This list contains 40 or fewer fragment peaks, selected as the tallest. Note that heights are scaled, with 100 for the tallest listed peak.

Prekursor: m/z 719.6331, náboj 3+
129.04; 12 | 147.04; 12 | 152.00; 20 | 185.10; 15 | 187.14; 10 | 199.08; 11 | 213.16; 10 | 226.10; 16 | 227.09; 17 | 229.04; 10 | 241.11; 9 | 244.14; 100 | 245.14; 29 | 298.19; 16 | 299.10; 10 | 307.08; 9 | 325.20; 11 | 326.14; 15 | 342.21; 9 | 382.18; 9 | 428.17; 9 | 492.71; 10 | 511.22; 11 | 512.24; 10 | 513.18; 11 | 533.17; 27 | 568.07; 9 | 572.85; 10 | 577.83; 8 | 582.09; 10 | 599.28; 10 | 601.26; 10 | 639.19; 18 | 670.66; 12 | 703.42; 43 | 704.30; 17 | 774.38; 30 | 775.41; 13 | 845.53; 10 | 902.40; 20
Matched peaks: -
Sequence: unassigned
Precursor neutral mass: 2155.877 Da

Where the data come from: This one is from Mus musculus. Acquisition instrument: Orbitrap Fusion Lumos. Expect fragment mass errors of up to 0.5 m/z.